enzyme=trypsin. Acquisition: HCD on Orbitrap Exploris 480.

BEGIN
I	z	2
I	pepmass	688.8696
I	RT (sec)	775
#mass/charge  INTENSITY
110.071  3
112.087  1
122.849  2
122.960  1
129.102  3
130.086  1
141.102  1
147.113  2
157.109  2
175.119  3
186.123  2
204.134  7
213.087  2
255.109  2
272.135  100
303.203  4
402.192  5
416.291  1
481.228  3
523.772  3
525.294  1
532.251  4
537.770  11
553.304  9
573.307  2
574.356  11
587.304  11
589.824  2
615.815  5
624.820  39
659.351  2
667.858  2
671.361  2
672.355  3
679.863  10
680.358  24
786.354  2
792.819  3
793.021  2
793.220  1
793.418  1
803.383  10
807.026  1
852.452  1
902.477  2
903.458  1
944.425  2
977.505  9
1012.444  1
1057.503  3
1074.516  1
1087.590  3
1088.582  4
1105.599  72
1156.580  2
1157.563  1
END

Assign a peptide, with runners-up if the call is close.
RDPRYDSALVGK, probability 99%

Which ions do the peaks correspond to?
R-17 immonium 112.087, y1-18 129.102, y1-17 130.086, y1 147.113, y2-18 186.123, y2 204.134, int(DP) 213.087, b2-17 255.109, b2 272.135, y3 303.203, b6^2 402.192, y4 416.291, b8^2 481.228, b4 525.294, int(DPRY) 532.251, b9^2 537.770, y10^2 553.304, y6 574.356, b10^2 587.304, b11^2 615.815, y7-17 672.355, parent-18^2 679.863, parent-17^2 680.358, b6-17 786.354, b6 803.383, y8 852.452, b8-17 944.425, b9-17 1057.503, y10-18 1087.590, y10-17 1088.582, y10 1105.599, b10-17 1156.580

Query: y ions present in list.
y1, y2, y3, y4, y6, y8 and y10.

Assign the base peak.
m/z 272.135 is assigned as b2, that is, the first 2 residues (RD), charge 1+.

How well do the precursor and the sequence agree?
Error in ppm: +2.8 (calculated m/z 688.8677).